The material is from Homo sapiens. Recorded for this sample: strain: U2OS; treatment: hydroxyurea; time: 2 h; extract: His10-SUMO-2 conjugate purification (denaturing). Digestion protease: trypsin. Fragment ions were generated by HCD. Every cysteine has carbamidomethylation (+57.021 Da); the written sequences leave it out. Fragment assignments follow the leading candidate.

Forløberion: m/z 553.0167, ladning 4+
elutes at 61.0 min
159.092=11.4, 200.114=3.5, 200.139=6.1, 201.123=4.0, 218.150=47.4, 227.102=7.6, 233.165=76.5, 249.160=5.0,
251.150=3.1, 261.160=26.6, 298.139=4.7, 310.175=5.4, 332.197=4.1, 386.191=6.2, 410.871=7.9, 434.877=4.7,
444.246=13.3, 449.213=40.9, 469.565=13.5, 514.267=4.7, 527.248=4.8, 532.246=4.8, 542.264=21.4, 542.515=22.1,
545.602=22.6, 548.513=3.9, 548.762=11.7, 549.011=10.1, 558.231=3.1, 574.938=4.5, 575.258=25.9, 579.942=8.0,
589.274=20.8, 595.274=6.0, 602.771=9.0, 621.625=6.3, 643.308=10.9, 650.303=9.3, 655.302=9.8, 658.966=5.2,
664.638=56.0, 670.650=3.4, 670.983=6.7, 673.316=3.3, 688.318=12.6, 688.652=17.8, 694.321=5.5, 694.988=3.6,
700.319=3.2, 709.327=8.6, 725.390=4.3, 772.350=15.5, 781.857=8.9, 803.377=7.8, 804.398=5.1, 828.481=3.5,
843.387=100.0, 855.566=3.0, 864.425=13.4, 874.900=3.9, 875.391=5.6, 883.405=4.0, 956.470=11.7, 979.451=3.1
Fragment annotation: immonium W 159.092; b1+ 200.114; y2-H2O+ 200.139; y2-NH3+ 201.123; y2+ 218.150; PE internal 227.102; PEA internal 298.139; b9+++ 410.871; y4+ 444.246; b10+++ 449.213; y11+++ 469.565; b12+++ 527.248; y13+++ 545.602; precursor-H2O++++ 548.513; precursor-NH3++++ 548.762; precursor-NH3++++ iso1 549.011; b4-NH3+ 558.231; b4+ 575.258; b13+++ 589.274; b14+++ 621.625; b15+++ 664.638; y16+++ 670.650; y16+++ iso1 670.983; b10++ 673.316; b16+++ 688.318; b16+++ iso1 688.652; b11-NH3++ 700.319; b12-NH3++ 781.857; y7+ 864.425; b13-NH3++ 874.900; b13++ 883.405; y8+ 979.451
Leading candidate: (+43.01)-RPYDLDRRDDAYWPEAK, near certain, 99%
Modified residues: carbamylation on the N-terminus | Molecular formula: C97H141N29O31 | Share of listed intensity explained: 49% | Protein match: Scaffold attachment factor B1 (SAFB, Q15424) | Protein positions: 712-728 | Protein's organism: Homo sapiens | Precursor neutral mass: 2208.038 Da | Order not shown by the fragments: P2-D4, L5-D6, R7-D9, A11-Y12